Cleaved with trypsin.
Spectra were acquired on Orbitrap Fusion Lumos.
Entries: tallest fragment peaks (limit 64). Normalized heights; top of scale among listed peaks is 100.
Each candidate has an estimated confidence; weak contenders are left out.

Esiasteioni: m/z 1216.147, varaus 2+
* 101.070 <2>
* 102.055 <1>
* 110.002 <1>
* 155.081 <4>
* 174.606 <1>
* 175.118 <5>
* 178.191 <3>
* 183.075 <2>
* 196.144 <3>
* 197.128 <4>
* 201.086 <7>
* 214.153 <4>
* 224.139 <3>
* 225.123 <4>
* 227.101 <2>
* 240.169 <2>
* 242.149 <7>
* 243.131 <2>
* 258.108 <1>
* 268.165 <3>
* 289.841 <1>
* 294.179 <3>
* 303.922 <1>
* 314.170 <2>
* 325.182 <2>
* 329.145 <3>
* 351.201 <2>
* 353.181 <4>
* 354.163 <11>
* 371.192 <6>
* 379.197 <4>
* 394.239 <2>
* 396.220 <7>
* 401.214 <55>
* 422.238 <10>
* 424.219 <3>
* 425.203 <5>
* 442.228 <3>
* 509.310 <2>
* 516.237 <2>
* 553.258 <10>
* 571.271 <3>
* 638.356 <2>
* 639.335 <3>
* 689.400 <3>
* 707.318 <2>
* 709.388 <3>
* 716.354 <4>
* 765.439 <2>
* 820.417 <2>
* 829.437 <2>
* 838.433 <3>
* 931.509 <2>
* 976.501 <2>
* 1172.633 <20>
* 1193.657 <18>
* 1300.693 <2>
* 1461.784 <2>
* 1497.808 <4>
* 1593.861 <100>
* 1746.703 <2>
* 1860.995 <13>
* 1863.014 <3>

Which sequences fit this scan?
QLEAEPGLPPVQPVFITVDPER
Estimated confidence: 99%

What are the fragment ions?
175.118 = y1 +R | 401.214 = y3 +PE | 516.237 = y4 +D | 716.354 = y6 +TV | 829.437 = y7 +I | 976.501 = y8 +F | 1172.633 = y10 +PV | 1300.693 = y11 +Q | 1593.861 = y14 +PPV | 1860.995 = y17 +PGL | 242.149 = b2 +QL | 371.192 = b3 +E | 442.228 = b4 +A | 571.271 = b5 +E | 838.433 = b8 +PGL | 224.139 = b2-H2O | 225.123 = b2-NH3 | 353.181 = b3-H2O | 354.163 = b3-NH3 | 424.219 = b4-H2O | 425.203 = b4-NH3 | 553.258 = b5-H2O | 820.417 = b8-H2O | 101.070 = a1 | 214.153 = a2 | 155.081 = int(PG) | 183.075 = int(EA-H2O) | 197.128 = int(PV) | 201.086 = int(EA) | 227.101 = int(EP) | 243.131 = int(LE) | 268.165 = int(PGL) | 294.179 = int(PPV) | 314.170 = int(LEA) | 422.238 = int(PPVQ) | 102.055 = imm E

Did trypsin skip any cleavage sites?
Missed sites: 0.